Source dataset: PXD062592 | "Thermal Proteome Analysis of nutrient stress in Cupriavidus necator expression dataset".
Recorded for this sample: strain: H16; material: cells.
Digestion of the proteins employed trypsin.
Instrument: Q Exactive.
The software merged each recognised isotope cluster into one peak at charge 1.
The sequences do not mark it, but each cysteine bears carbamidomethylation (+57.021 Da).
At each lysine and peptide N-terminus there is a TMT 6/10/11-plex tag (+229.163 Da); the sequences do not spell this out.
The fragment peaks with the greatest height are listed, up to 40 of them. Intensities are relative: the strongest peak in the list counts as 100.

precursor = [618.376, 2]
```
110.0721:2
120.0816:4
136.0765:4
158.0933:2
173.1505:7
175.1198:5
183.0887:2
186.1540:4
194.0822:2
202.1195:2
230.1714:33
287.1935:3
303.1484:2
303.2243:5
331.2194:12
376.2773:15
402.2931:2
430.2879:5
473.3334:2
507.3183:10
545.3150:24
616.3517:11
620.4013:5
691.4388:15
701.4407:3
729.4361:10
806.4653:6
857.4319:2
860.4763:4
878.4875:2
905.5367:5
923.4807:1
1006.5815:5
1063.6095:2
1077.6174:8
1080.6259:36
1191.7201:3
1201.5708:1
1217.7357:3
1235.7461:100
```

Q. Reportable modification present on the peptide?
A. No, none to report.

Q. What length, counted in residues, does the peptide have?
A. Its length is 7 residues.

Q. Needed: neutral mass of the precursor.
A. 1234.737 Da; that is (m/z − 1.00728) times 2.

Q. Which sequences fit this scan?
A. TVDALMK [almost certain]

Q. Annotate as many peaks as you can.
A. whole tag (230.17) | a(1) (303.22) | b(1) (331.22) | y(1) (376.28) | a(2) (402.29) | b(2) (430.29) | y(2) (507.32) | b(3) (545.32) | b(4) (616.35) | y(3) (620.40) | y(4) (691.44) | a(5) (701.44) | b(5) (729.44) | y(5) (806.47) | b(6) (860.48) | y(6) (905.54) | p (1235.75)

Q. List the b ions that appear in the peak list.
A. b1, b2, b3, b4, b5 and b6.

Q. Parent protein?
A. Small ribosomal subunit protein uS10 (rpsJ, Q0K613), residues 83 to 89.

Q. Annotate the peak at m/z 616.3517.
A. What appears at m/z 616.3517 is b(4), namely the first 4 residues (TVDA), charge 1+.